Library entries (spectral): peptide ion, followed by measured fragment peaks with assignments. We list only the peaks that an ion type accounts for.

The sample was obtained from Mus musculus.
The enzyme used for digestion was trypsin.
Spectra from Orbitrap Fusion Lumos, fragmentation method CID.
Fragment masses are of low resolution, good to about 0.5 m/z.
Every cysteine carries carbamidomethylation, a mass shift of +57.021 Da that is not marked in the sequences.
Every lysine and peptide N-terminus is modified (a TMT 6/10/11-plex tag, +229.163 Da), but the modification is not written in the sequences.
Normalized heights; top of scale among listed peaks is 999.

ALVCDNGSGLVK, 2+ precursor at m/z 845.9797
789.48 999 "y6"
788.49 929 "b5"
903.60 872 "y7"
376.33 600 "y1"
513.40 499 "b3"
414.33 482 "b2"
1178.62 471 "y9"
790.56 335 "y6+i"
301.23 333 "b1"
1018.59 234 "y8"
645.47 229 "y4"
1315.72 217 "b11"
475.36 209 "y2"
1216.68 159 "b10"
1277.76 158 "y10"
Probability correct: 99%

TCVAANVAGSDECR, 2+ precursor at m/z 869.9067
464.27 999 "y3"
945.59 872 "b7"
846.56 830 "b6"
661.46 778 "b4"
1275.69 733 "b11"
794.32 729 "y7"
491.30 724 "b2"
1149.56 724 "y11"
590.31 703 "b3"
723.32 614 "y6"
335.15 537 "y2"
562.34 533 "a3"
946.57 532 "b7+i"
1078.56 511 "y10"
732.46 491 "b5"
Probability correct: 99%

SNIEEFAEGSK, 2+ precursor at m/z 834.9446
1149.62 999 "b8"
520.30 903 "y3"
1125.56 762 "y8"
867.54 740 "y6"
720.47 692 "y5"
826.13 625 "precursor-H2O²⁺"
673.44 557 "b4"
1020.67 556 "b7"
996.62 526 "y7"
649.40 469 "y4"
949.54 455 "b6"
544.40 351 "b3"
774.49 303 "a5"
431.26 293 "b2"
1238.73 292 "y9"
516.41 232 "a3"
376.25 226 "y1"
1293.63 217 "b10"
1352.71 198 "y10"
Probability correct: 99%